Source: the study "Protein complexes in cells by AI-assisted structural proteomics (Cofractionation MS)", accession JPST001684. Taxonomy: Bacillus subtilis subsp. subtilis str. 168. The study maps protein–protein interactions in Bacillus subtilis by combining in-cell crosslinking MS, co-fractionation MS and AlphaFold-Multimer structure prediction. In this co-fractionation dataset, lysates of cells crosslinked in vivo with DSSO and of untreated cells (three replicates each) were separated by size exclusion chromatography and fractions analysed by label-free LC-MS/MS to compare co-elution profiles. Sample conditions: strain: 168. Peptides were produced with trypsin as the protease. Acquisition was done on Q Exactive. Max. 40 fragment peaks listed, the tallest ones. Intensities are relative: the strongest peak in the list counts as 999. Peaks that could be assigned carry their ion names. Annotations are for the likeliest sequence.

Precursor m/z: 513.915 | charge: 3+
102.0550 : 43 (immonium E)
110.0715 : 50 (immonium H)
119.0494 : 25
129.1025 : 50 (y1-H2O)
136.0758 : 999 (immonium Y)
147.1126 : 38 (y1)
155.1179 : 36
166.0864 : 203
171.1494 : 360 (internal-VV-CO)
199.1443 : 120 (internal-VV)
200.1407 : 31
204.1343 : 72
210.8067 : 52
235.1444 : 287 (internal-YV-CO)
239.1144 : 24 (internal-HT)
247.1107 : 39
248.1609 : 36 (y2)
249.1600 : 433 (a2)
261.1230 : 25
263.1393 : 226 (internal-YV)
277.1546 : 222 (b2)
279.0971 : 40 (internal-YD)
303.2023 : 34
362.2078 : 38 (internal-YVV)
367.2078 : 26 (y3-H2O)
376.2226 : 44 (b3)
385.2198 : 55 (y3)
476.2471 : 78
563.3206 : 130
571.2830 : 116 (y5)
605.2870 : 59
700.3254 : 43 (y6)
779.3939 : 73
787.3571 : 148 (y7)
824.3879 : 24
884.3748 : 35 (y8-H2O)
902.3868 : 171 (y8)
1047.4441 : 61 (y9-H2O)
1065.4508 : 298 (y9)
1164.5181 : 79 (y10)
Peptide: IYVVYDSEGEHTK - 0.99
PTMs: none
Molecular formula: C69H102N16O24
Theoretical neutral mass: 1538.7253 Da
Share of listed intensity explained: 82%
Bonds covered: 10 of 12
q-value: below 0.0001
Source protein: Uncharacterized protein YhcB (yhcB, P54586)
Residues: 3-15
Species: Bacillus subtilis
Order not fixed by the main ion series: I1-Y2, G9-E10